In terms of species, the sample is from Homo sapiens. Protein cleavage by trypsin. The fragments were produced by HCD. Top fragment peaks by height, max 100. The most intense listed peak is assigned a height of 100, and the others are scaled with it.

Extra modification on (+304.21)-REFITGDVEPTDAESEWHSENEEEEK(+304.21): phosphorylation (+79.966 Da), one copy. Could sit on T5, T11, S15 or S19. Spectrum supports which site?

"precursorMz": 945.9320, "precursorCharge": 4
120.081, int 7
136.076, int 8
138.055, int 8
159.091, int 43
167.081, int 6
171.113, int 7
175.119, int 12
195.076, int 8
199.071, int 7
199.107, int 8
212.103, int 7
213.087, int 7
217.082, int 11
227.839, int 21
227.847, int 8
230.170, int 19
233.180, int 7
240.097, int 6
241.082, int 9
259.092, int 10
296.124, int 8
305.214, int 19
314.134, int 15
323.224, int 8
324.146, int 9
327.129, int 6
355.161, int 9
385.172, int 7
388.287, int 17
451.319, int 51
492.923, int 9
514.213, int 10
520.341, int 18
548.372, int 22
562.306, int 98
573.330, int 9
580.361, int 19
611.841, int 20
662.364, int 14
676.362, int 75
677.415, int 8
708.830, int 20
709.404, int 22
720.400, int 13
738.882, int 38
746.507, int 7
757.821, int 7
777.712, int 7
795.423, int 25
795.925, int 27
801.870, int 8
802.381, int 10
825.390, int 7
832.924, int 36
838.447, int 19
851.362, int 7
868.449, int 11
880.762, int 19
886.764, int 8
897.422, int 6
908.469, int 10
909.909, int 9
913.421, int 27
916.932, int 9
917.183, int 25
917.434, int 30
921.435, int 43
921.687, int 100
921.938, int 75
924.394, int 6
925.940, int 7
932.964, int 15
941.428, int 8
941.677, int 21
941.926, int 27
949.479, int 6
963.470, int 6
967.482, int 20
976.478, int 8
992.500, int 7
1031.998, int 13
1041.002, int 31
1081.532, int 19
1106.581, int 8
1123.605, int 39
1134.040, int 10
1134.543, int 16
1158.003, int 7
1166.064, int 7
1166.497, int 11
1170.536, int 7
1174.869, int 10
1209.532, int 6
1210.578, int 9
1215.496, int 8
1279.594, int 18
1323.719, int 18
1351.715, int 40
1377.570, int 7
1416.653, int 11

The modification lies on S19, hence (+304.21)-REFITGDVEPTDAESEWHS(+79.97)ENEEEEK(+304.21). A fit to b15++ at 976.478, b16++ at 1041.002 and b17++ at 1134.040 is obtained with S19 and not with S15. Putting the modification on S19 matches b12++ at 832.924, b14++ at 932.964 and b16++ at 1041.002; putting it on T11 does not. For b7++ at 562.306, b9++ at 676.362 and b9+ at 1351.715, S19 gives a match and placement on T5 gives none.

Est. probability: 99%
Annotated peaks:
120.081,imm F
159.091,imm W
171.113,internal PT-CO
199.071,internal TD-H2O
199.107,internal PT
217.082,internal TD
241.082,internal EE-H2O
259.092,internal EE
296.124,internal PTD-H2O
305.214,intact tag
314.134,internal PTD
324.146,internal WH
385.172,internal PTDA
451.319,y1+
514.213,internal PTDAE
562.306,b7++
573.330,b2-NH3+
580.361,y2+
611.841,b8++
676.362,b9++
708.830,y9-H3PO4++
709.404,y3+
720.400,b3-NH3+
757.821,y9++
801.870,y10-H3PO4++
832.924,b12++
838.447,y4+
868.449,b13++
909.909,y12-H3PO4++
921.435,p-H3PO4++++
921.687,p-H3PO4++++ isotope
921.938,p-H3PO4++++ 2nd isotope
932.964,b14++
941.428,p-H2O++++
941.677,p-NH3++++
941.926,p-NH3++++ isotope
949.479,y5-H2O+
967.482,y5+
976.478,b15++
1031.998,b16-H2O++
1041.002,b16++
1081.532,y6+
1106.581,b7-NH3+
1123.605,b7+
1134.040,b17++
1134.543,b17++ isotope
1210.578,y7+
1215.496,y17++
1279.594,y8-H3PO4+
1323.719,a9+
1351.715,b9+
1377.570,y8+
1416.653,y9-H3PO4+